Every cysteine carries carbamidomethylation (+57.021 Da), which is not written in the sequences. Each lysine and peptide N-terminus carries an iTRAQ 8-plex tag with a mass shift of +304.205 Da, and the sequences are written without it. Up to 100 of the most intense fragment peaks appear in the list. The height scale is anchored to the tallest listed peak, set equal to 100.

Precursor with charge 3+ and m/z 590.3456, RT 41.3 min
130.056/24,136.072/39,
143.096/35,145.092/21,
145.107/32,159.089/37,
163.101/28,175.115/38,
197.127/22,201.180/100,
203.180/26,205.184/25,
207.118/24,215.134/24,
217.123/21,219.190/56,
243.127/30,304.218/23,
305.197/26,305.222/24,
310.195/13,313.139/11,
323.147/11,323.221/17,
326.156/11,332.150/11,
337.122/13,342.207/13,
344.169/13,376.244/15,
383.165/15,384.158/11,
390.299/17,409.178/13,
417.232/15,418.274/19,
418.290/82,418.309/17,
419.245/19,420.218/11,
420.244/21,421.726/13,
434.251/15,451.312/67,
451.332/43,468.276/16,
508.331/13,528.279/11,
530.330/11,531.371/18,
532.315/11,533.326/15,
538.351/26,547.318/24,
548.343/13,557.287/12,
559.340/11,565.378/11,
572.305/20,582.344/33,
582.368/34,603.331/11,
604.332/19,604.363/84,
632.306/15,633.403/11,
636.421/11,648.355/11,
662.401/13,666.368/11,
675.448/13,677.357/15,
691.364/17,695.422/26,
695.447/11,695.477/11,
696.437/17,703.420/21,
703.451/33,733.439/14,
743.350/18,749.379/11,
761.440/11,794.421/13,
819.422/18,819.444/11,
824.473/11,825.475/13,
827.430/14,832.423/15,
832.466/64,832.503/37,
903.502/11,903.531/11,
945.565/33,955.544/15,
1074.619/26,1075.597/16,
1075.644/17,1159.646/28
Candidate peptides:
1) IEGVELELMK, high, 99%
Monoisotopic mass: 1768.0266 Da
Precursor mass error: -6.6 ppm
Bonds covered: 8 of 9
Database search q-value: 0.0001
Precursor neutral mass: 1768.015 Da
Annotated peaks: 451.312 = y1, 582.368 = y2, 695.447 = y3, 824.473 = y4, 418.290 = b1, 604.363 = b3, 703.420 = b4, 832.466 = b5, 945.565 = b6, 1074.619 = b7, 603.331 = y8-NH3^2, 390.299 = a1

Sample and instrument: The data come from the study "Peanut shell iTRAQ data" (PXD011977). Sample source (organism): Arachis hypogaea. Sample conditions: run type: fraction series; material: shell; extract: high-pH reversed-phase peptide fraction; itraq channels: mixed treatment conditions. Digested with trypsin. For these measurements the instrument was TripleTOF 5600.